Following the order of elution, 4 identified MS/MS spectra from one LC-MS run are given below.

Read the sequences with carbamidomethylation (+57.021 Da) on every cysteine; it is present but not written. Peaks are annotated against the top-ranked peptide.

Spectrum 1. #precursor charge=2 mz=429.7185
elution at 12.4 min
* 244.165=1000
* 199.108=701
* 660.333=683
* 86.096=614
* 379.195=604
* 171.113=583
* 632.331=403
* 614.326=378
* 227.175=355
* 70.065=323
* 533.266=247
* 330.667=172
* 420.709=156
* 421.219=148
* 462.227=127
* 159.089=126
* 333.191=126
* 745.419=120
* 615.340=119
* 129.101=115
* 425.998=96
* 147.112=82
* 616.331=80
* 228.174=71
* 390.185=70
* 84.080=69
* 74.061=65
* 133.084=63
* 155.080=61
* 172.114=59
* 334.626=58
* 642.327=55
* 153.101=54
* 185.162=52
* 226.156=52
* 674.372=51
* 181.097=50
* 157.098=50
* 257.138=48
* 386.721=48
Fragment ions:
y1: 147.112
y2: 333.191
y3: 462.227
y5: 660.333
y5(2+): 330.667
y6(2+): 379.195
b2: 199.108
y1-18: 129.101
y5-18: 642.327
b2-18: 181.097
a1: 74.061
a2: 171.113
parent-18(2+): 420.709
immonium P: 70.065
immonium K-17: 84.080
immonium W: 159.089
Best match: TPPTEWK
How sure: 98%
Molecular formula: C40H59N9O12; Theoretical neutral mass: 857.4283 Da

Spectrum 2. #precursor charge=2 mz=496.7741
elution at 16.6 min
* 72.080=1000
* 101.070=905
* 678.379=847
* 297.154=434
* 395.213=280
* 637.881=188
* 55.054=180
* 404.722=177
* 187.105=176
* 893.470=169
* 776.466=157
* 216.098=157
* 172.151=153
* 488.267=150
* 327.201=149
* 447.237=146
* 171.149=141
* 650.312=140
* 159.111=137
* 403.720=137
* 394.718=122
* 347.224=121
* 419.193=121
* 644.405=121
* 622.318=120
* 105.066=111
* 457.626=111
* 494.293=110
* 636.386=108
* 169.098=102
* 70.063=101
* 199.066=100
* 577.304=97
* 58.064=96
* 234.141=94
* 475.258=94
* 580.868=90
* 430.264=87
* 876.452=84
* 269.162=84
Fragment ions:
y3: 347.224
y4: 494.293
y6: 678.379
y7(2+): 403.720
y8: 893.470
y8(2+): 447.237
b2: 187.105
y7-18(2+): 394.718
y7-17(2+): 395.213
y8-17: 876.452
b2-18: 169.098
b3-18: 297.154
a2: 159.111
parent-17(2+): 488.267
int SQ: 216.098
immonium P: 70.063
immonium V: 72.080
immonium Q: 101.070
Best match: VSQPSFSIK
How sure: 98%
Molecular formula: C45H73N11O14; Theoretical neutral mass: 991.5338 Da

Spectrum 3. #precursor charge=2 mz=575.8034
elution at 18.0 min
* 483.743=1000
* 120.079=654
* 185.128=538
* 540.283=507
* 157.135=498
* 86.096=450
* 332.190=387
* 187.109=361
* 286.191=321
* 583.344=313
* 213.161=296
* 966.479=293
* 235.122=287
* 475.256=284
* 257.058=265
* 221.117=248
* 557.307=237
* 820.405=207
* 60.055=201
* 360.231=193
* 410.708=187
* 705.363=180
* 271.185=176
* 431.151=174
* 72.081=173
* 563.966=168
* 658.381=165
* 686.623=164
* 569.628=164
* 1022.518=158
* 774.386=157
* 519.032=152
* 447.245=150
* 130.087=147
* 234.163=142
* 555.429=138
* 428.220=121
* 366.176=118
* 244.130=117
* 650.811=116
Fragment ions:
y3: 360.231
y4: 475.256
y6: 705.363
y8: 966.479
y8(2+): 483.743
y9(2+): 540.283
b2: 185.128
b3: 332.190
y1-17: 130.087
y2-17: 286.191
y5-17: 557.307
b4-18: 428.220
a2: 157.135
immonium V: 72.081
immonium L/I: 86.096
immonium F: 120.079
Best match: ALFNMVDGRK
How sure: 98%
Molecular formula: C50H83N15O14S; Theoretical neutral mass: 1149.5965 Da

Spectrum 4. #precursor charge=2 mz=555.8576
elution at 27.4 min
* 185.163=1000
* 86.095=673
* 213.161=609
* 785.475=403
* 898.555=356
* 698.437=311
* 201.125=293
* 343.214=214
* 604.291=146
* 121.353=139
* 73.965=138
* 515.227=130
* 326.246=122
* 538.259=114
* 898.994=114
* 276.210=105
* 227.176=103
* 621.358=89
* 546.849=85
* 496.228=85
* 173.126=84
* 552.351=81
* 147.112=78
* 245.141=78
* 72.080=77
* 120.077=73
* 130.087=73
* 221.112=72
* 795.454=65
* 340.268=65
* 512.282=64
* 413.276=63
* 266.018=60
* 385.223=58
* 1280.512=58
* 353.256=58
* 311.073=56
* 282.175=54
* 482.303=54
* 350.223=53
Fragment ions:
y1: 147.112
y6: 698.437
y7: 785.475
y8: 898.555
b2: 213.161
b3: 326.246
b4: 413.276
y1-17: 130.087
a2: 185.163
parent-18(2+): 546.849
int IS-28: 173.126
int IS: 201.125
int LI: 227.176
immonium V: 72.080
immonium L/I: 86.095
Best match: VLISPLDIIK
How sure: 90%
Molecular formula: C53H95N11O14; Theoretical neutral mass: 1109.7060 Da

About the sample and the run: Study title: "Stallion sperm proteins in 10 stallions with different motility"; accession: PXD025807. Organism(s): Equus caballus. Conditions of this sample: material: spermatozoa; method: reversed-phase UHPLC, positive ESI, Q-TOF, auto MS/MS, label-free. Digestion enzyme: trypsin. Dissociation method: CID.